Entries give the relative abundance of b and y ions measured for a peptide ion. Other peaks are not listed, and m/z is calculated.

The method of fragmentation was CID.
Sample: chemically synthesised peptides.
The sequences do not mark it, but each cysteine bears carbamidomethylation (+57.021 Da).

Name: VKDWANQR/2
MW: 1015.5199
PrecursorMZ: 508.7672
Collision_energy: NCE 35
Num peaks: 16
175.12 14 y1
228.17 16 b2
244.63 3 y4++
303.18 12 y2
343.20 16 b3
395.19 4 y6++
417.22 10 y3
421.71 17 b7++
459.23 52 y7++
488.26 29 y4
529.28 4 b4
600.31 3 b5
674.34 33 y5
714.36 3 b6
789.36 100 y6
842.42 12 b7

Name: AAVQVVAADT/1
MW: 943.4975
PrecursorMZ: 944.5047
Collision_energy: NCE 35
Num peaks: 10
370.21 2 b4
469.28 11 b5
476.24 1 y5
568.35 31 b6
575.30 2 y6
639.38 38 b7
703.36 4 y7
710.42 100 b8
802.43 1 y8
825.45 98 b9

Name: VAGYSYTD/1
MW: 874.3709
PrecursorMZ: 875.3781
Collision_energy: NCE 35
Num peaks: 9
391.20 13 b4
398.16 8 y3
478.23 20 b5
485.19 14 y4
641.29 100 b6
648.25 12 y5
705.27 43 y6
742.34 37 b7
776.31 9 y7

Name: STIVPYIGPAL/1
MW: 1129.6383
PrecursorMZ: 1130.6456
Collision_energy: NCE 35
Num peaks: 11
357.21 3 y4
401.24 3 b4
470.30 12 y5
633.36 1 y6
661.36 6 b6
730.41 100 y7
774.44 32 b7
829.48 9 y8
831.46 18 b8
942.57 1 y9
999.55 11 b10

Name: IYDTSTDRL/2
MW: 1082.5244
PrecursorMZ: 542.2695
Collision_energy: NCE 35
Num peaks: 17
277.15 28 b2
288.20 2 y2
392.18 15 b3
403.23 6 y3
404.20 2 y7++
476.72 16 b8++
485.73 6 y8++
493.23 13 b4
504.28 16 y4
580.26 4 b5
591.31 20 y5
681.31 1 b6
692.36 26 y6
796.34 1 b7
807.38 100 y7
952.44 3 b8
970.45 9 y8

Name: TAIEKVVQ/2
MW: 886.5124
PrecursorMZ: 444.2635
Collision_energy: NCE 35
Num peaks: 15
147.08 9 y1
173.09 33 b2
246.14 6 y2
286.18 11 b3
345.21 1 y3
358.22 49 y6++
393.74 4 y7++
415.22 7 b4
473.31 9 y4
543.31 1 b5
602.35 43 y5
642.38 8 b6
715.43 100 y6
741.45 25 b7
786.47 2 y7

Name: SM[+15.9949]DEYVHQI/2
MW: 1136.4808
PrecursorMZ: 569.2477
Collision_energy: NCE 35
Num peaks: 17
235.07 26 b2
248.65 2 y4++
260.16 6 y2
350.10 14 b3
397.22 82 y3
439.67 3 b7++
479.14 28 b4
496.29 39 y4
503.70 31 b8++
525.73 11 y8++
642.21 16 b5
659.35 53 y5
741.28 30 b6
788.39 19 y6
878.33 10 b7
903.42 100 y7
1006.39 3 b8

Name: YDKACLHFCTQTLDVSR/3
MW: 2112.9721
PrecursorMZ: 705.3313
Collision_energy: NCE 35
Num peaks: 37
262.15 4 y2
279.10 5 b2
345.69 2 y6++
361.22 28 y3
407.19 4 b3
444.71 12 b7++
460.25 7 y8++
476.25 21 y4
478.23 12 b4
518.24 9 b8++
540.26 2 y9++
589.33 29 y5
598.25 15 b9++
638.26 6 b5
648.78 5 b10++
682.32 35 y11++
690.38 47 y6
712.81 2 b11++
738.87 12 y12++
751.34 11 b6
763.33 10 b12++
818.44 40 y7
819.87 30 b13++
854.40 100 y14++
877.39 33 b14++
888.40 24 b7
918.45 49 y15++
919.48 46 y8
926.92 5 b15++
970.44 6 b16++
975.96 16 y16++
1035.47 5 b8
1079.52 26 y9
1195.50 2 b9
1226.58 17 y10
1296.55 1 b10
1363.64 1 y11

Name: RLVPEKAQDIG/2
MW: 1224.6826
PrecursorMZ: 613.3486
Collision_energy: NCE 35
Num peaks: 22
270.19 10 b2
362.23 1 b6++
369.26 100 b3
380.70 1 y7++
397.75 2 b7++
429.22 2 y8++
432.21 5 y4
461.78 16 b8++
466.31 6 b4
503.25 4 y5
519.29 59 b9++
535.30 2 y10++
575.83 49 b10++
595.36 41 b5
631.34 5 y6
723.45 27 b6
794.49 16 b7
857.44 21 y8
922.55 7 b8
956.50 2 y9
1037.57 3 b9
1069.59 1 y10

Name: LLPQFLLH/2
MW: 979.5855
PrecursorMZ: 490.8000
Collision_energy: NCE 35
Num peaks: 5
156.08 2 y1
227.18 10 b2
377.72 100 y6++
754.42 29 y6
825.52 1 b7

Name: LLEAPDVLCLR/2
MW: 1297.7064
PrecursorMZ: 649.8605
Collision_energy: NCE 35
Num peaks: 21
227.18 18 b2
288.20 3 y2
356.22 11 b3
427.26 31 b4
436.74 11 y7++
448.23 11 y3
472.26 4 y8++
524.31 2 b5
536.78 11 y9++
561.32 15 y4
593.32 6 y10++
639.33 1 b6
660.39 3 y5
738.40 6 b7
775.41 3 y6
851.49 6 b8
872.47 100 y7
943.50 28 y8
1011.52 1 b9
1072.55 36 y9
1124.60 2 b10

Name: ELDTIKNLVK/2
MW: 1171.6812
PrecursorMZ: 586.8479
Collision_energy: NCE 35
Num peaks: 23
243.13 14 b2
246.18 11 y2
301.21 3 y5++
358.16 14 b3
359.27 17 y3
407.72 6 b7++
408.27 26 y7++
459.21 23 b4
464.26 11 b8++
465.78 66 y8++
473.31 54 y4
513.80 23 b9++
522.33 71 y9++
572.29 100 b5
601.40 66 y5
700.39 31 b6
714.49 51 y6
814.43 26 b7
815.53 63 y7
927.51 29 b8
930.56 60 y8
1026.58 49 b9
1043.65 9 y9